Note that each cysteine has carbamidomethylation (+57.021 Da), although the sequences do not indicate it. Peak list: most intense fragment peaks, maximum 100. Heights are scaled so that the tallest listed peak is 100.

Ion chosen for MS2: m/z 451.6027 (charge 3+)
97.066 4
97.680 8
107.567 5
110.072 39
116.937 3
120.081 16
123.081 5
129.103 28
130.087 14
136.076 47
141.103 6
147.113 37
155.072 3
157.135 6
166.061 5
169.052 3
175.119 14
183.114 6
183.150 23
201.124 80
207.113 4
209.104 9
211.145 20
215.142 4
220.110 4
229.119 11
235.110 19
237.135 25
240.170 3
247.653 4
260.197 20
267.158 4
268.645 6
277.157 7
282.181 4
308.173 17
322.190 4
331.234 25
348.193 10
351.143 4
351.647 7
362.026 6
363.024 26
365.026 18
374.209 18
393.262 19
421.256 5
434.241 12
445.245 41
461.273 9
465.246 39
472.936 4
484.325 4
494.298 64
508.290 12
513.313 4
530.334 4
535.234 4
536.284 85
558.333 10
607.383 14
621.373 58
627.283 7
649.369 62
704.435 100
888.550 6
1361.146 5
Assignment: DLVHAIPLYAIK (prob. 99%)
Modifications: none
Formula: C65H105N15O16
Share of listed intensity explained: 82%
Cleavages seen: 10 of 11
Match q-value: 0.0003
Residues whose order the peaks leave open: D1-L2
Matched peaks: {"immonium H": 110.072, "y1-H2O": 129.103, "y1-NH3": 130.087, "immonium Y": 136.076, "y1": 147.113, "IP-CO internal": 183.150, "a2": 201.124, "YA-CO internal": 207.113, "HA internal": 209.104, "IP internal": 211.145, "b2": 229.119, "YA internal": 235.110, "VH internal": 237.135, "y4++": 247.653, "y2": 260.197, "b5++": 268.645, "LY internal": 277.157, "AIP internal": 282.181, "VHA internal": 308.173, "HAI internal": 322.190, "y3": 331.234, "LYA internal": 348.193, "PLY internal": 374.209, "LVHA internal": 421.256, "PLYA internal": 445.245, "LYAI internal": 461.273, "b4": 465.246, "y4": 494.298, "a5": 508.290, "y9++": 513.313, "b5": 536.284, "PLYAI internal": 558.333, "y5": 607.383, "a6": 621.373, "b6": 649.369, "y6": 704.435, "y8": 888.550}

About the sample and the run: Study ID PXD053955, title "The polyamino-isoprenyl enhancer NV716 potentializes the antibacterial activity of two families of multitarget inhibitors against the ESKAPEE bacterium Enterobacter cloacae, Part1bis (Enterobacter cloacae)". The analysed material came from Enterobacter cloacae. Sample conditions: strain: ATCC 23355; material: cell lysate; extract: streptavidin enrichment of click-labelled proteins. Protease for the digest: trypsin. Instrument = Q Exactive Plus. The peak lists were processed by MaxQuant, which moves fragments of known charge to their 1+ m/z.